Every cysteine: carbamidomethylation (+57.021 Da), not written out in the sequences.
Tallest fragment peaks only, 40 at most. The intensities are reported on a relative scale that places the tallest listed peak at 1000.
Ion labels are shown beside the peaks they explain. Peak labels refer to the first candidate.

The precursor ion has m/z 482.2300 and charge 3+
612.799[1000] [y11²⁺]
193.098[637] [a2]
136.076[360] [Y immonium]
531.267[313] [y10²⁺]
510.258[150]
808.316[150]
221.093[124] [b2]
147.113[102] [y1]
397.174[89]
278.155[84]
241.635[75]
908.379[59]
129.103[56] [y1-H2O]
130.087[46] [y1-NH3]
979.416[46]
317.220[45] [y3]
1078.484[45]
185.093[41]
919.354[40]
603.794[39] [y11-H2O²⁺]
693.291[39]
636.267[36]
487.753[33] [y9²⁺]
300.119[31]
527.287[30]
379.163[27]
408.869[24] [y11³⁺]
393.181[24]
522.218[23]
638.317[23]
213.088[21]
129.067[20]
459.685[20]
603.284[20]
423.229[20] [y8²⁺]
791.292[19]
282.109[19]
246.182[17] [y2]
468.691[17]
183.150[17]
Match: GYYSERDAADAVK
Estimated confidence: 99%
Could also be: none close
Modifications: none; Monoisotopic mass: 1443.6630 Da; Mass error: +3.6 ppm; Matched intensity: 71%; Backbone bonds with an ion: 7 of 12; Protein match: Calcium/calmodulin-dependent protein kinase type IV (CAMK4, Q16566); Organism: Homo sapiens; Precursor neutral mass: 1443.668 Da; Stretches of unproven order: G1-Y2, R6-D10
Probably co-isolated: DPSPIQDGNEDMK, charge 3, m/z 482.55; its peaks: b2 213.09, y2 278.16, b3 300.12, y3 393.18, b4 397.17, b5 510.26, y5 636.27, b6 638.32, y6 693.29, y7 808.32

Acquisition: Species of origin: Homo sapiens. The digest was prepared with trypsin. The experiment used HCD for fragmentation.